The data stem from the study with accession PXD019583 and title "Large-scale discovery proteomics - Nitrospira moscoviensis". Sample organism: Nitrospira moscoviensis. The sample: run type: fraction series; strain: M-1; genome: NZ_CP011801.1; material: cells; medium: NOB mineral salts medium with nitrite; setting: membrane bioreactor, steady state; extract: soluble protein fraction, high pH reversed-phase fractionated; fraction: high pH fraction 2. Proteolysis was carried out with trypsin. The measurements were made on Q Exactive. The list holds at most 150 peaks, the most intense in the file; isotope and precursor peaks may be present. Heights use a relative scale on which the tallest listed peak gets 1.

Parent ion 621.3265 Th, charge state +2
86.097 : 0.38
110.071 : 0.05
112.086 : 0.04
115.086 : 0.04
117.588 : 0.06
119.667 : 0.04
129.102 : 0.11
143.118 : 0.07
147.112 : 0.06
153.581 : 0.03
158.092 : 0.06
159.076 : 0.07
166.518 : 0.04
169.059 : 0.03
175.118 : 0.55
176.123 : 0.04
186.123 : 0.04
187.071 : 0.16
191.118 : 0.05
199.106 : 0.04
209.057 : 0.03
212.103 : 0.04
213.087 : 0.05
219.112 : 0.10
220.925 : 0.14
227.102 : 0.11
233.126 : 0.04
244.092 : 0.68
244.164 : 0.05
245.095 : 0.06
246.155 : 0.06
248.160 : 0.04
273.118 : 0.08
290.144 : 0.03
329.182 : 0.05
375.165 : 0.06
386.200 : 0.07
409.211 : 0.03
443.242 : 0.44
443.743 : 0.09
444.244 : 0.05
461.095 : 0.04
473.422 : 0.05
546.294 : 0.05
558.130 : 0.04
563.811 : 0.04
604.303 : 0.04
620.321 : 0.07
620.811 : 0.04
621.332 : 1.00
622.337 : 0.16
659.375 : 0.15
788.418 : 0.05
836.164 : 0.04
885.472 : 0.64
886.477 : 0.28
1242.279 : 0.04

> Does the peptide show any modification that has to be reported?
No, there is none to report.

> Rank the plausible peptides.
DAGLPELKQDR
P(correct): 99%
Close rivals: -

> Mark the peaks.
imm. L/I at 86.097, imm. R-NH3 at 112.086, y_1-NH3 at 158.092, a_2 at 159.076, b_2-H2O at 169.059, y_1 at 175.118, y_1 isotope at 176.123, b_2 at 187.071, int. PE-CO at 199.106, int. PE at 227.102, b_3 at 244.092, b_3 isotope at 245.095, y_2-NH3 at 273.118, y_2 at 290.144, y_6-NH3(2+) at 386.200, y_7(2+) at 443.242, y_7(2+) isotope at 443.743, y_7(2+) 2nd isotope at 444.244, y_4 at 546.294, y_10(2+) at 563.811, y_5 at 659.375, y_6 at 788.418, y_7 at 885.472, y_7 isotope at 886.477